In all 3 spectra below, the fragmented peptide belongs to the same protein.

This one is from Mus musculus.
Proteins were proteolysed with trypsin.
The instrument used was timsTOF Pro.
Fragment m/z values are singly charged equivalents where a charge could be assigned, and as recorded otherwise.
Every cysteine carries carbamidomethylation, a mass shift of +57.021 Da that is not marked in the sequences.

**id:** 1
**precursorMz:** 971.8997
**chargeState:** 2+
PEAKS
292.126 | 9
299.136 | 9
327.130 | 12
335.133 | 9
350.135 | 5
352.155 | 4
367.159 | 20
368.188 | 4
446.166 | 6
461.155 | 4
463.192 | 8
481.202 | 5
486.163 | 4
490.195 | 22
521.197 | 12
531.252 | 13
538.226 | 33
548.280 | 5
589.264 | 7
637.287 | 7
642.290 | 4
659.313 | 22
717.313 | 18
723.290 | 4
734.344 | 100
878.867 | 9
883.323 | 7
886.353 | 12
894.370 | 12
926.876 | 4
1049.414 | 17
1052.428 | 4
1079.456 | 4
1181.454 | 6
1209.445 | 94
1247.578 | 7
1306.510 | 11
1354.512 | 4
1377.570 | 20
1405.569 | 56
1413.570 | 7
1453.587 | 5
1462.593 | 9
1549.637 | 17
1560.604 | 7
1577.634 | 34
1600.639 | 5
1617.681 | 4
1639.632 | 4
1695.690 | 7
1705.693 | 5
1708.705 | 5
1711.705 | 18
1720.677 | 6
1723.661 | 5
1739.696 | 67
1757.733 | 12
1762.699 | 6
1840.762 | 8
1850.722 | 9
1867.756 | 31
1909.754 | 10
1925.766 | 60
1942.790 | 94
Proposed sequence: YYYVCHYCPVGNYQG
Certainty: confident
Labelled peaks:
367.159: y3
481.202: y4
538.226: y5
637.287: y6
734.344: y7
894.370: y8
1354.512: y11
1453.587: y12
327.130: b2
490.195: b3
589.264: b4
886.353: b6
1049.414: b7
1209.445: b8
1306.510: b9
1405.569: b10
1462.593: b11
1739.696: b13
1867.756: b14
350.135: y3-NH3
463.192: y4-H2O
521.197: y5-NH3
717.313: y7-NH3
1762.699: y14-NH3
1850.722: b14-NH3
299.136: a2
1181.454: a8
1377.570: a10
1711.705: a13
1942.790: p
292.126: int YQ
335.133: int GNY
531.252: int PVGNY
659.313: int PVGNYQ

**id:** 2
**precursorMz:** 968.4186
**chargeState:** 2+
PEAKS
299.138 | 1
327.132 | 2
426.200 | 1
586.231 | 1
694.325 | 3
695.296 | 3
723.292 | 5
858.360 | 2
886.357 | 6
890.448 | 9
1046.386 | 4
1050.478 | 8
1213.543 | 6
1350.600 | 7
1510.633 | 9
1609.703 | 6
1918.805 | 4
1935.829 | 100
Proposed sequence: YYVCHYCPVGNYQGR
Certainty: confident
Labelled peaks:
694.325: y6
890.448: y8
1050.478: y9
1213.543: y10
1350.600: y11
1510.633: y12
1609.703: y13
327.132: b2
426.200: b3
586.231: b4
723.292: b5
886.357: b6
1046.386: b7
299.138: a2
695.296: a5
858.360: a6
1935.829: p

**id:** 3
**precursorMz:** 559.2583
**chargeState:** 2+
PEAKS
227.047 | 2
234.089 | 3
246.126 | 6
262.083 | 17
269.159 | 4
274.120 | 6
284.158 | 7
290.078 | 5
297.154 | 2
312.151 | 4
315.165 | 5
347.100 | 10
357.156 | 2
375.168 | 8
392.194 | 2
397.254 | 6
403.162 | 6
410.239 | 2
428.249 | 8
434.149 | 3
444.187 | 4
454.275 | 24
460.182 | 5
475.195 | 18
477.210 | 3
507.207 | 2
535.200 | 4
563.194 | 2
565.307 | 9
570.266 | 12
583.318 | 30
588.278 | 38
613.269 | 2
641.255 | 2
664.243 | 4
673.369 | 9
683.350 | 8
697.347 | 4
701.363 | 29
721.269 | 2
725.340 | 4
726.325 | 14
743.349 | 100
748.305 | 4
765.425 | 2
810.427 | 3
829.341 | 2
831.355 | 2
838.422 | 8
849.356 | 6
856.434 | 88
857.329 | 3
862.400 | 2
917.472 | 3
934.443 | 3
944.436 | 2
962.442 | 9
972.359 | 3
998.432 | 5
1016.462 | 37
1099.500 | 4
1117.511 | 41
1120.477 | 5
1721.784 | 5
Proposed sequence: TCLCEGKIH
Certainty: confident
Labelled peaks:
269.159: y2
397.254: y3
454.275: y4
583.318: y5
743.349: y6
856.434: y7
1016.462: y8
262.083: b2
375.168: b3
535.200: b4
664.243: b5
721.269: b6
849.356: b7
962.442: b8
565.307: y5-H2O
725.340: y6-H2O
726.325: y6-NH3
838.422: y7-H2O
357.156: b3-H2O
831.355: b7-H2O
944.436: b8-H2O
234.089: a2
507.207: a4
934.443: a8
1117.511: p
246.126: int CL-CO
274.120: int CL
290.078: int CE
297.154: int EGK-H2O
315.165: int EGK
347.100: int CEG
403.162: int LCE
428.249: int EGKI
434.149: int CLC
460.182: int LCEG
475.195: int CEGK
563.194: int CLCE

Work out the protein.
Cysteine-rich secretory protein 1 (Crisp1, Q03401).

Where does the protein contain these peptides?
YYYVCHYCPVGNYQG (164-178), YYVCHYCPVGNYQGR (165-179), TCLCEGKIH (236-244).

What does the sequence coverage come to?
Covered residues: 25/244 (10%).